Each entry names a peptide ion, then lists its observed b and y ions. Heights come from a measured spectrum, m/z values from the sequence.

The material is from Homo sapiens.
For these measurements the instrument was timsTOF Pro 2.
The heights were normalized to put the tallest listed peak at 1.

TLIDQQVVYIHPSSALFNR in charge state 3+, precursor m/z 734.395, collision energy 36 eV
215.139; 0.301 (b2)
443.250; 0.605 (b4)
446.238; 0.385 (y8²⁺)
514.767; 0.492 (y9²⁺)
571.309; 0.629 (b5)
571.309; 0.177 (y10²⁺)
652.841; 0.696 (y11²⁺)
699.367; 0.288 (b6)
702.375; 0.679 (y12²⁺)
707.383; 0.217 (y6)
751.909; 1.000 (y13²⁺)
794.416; 0.358 (y7)
815.939; 0.812 (y14²⁺)
879.968; 0.328 (y15²⁺)
891.468; 0.361 (y8)
897.504; 0.341 (b8)
937.481; 0.354 (y16²⁺)
994.023; 0.649 (y17²⁺)
1028.527; 0.375 (y9)
1141.611; 0.241 (y10)
1304.675; 0.338 (y11)
1403.743; 0.080 (y12)

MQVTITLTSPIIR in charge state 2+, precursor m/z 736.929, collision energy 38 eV
260.106; 0.749 (b2)
359.175; 0.788 (b3)
460.222; 0.687 (b4)
585.372; 0.486 (y5)
674.354; 0.693 (b6)
686.420; 1.000 (y6)
787.438; 0.497 (b7)
799.504; 0.665 (y7)
900.551; 0.866 (y8)
1013.635; 0.475 (y9)
1072.571; 0.190 (b10)
1114.683; 0.492 (y10)
1213.751; 0.268 (y11)

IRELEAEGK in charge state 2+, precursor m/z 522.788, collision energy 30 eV
641.362; 0.221 (b5)
712.399; 1.000 (b6)
775.383; 0.708 (y7)
841.441; 0.243 (b7)
898.463; 0.460 (b8)

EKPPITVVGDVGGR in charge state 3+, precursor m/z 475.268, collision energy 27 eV
388.230; 0.488 (y4)
503.257; 0.410 (y5)
560.279; 1.000 (y6)
583.830; 0.498 (y12²⁺)
659.347; 0.325 (y7)
666.382; 0.526 (b6)
758.416; 0.371 (y8)
765.451; 0.163 (b7)

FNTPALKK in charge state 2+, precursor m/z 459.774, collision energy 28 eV
262.119; 0.611 (b2)
363.166; 0.583 (b3)
459.329; 1.000 (y4)
556.382; 0.812 (y5)
657.429; 0.846 (y6)
771.472; 0.960 (y7)
772.435; 0.926 (b7)

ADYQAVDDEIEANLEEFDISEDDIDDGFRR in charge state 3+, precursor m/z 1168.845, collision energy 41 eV
478.193; 0.829 (b4)
549.230; 0.559 (b5)
648.299; 0.763 (b6)
763.326; 0.368 (b7)
850.382; 0.947 (y14²⁺)
1007.395; 0.770 (b9)
1120.479; 0.454 (b10)
1128.506; 0.921 (y19²⁺)
1193.027; 1.000 (y20²⁺)
1320.559; 0.796 (b12)
1429.118; 0.855 (y24²⁺)
1478.652; 0.770 (y25²⁺)

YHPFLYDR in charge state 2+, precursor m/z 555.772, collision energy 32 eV
301.130; 0.443 (b2)
398.182; 0.402 (b3)
566.293; 0.303 (y4)
713.362; 0.324 (y5)
810.414; 1.000 (y6)
936.425; 0.357 (b7)

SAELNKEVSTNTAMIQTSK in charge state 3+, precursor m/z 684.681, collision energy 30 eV
288.119; 0.668 (b3)
335.193; 0.478 (y3)
401.203; 0.522 (b4)
436.230; 0.473 (b8²⁺)
463.251; 0.458 (y4)
497.255; 0.824 (y9²⁺)
530.269; 0.502 (b10²⁺)
547.779; 1.000 (y10²⁺)
576.335; 0.610 (y5)
637.815; 0.424 (b12²⁺)
643.341; 0.293 (b6)
673.333; 0.800 (b13²⁺)
705.351; 0.824 (y13²⁺)
707.376; 0.810 (y6)
772.384; 0.600 (b7)
778.413; 0.654 (y7)
826.420; 0.668 (y15²⁺)
871.452; 0.615 (b8)
879.460; 0.502 (y8)
947.483; 0.493 (y17²⁺)
958.484; 0.493 (b9)
993.503; 0.468 (y9)
1059.532; 0.444 (b10)
1173.575; 0.190 (b11)
1181.583; 0.849 (y11)

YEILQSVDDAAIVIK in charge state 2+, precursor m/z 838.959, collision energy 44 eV
293.113; 1.000 (b2)
359.265; 0.401 (y3)
406.197; 0.485 (b3)
472.349; 0.290 (y4)
519.281; 0.465 (b4)
543.386; 0.276 (y5)
647.340; 0.748 (b5)
729.451; 0.259 (y7)
734.372; 0.303 (b6)
844.477; 0.327 (y8)
943.546; 0.138 (y9)
948.467; 0.310 (b8)
1030.578; 0.545 (y10)
1158.636; 0.310 (y11)
1271.721; 0.195 (y12)
1384.805; 0.290 (y13)

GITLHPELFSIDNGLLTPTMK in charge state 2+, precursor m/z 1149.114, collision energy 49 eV
476.254; 0.881 (y4)
522.303; 1.000 (b5)
690.385; 0.468 (y6)
1008.551; 0.698 (b9)
1095.583; 0.889 (b10)
1436.745; 0.563 (y13)

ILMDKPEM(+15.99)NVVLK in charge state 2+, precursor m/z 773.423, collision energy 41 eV
260.197; 1.000 (y2)
601.338; 0.473 (b5)
848.455; 0.689 (y7)
945.507; 0.588 (y8)
1073.602; 0.493 (y9)
1188.629; 0.635 (y10)
1286.648; 0.771 (b11)
1399.732; 0.426 (b12)

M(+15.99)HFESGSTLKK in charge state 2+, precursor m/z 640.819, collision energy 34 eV
489.340; 0.658 (y4)
633.393; 0.881 (y6)
720.425; 0.730 (y7)
849.468; 0.625 (y8)
996.536; 1.000 (y9)
1006.430; 0.678 (b9)
1134.525; 0.790 (b10)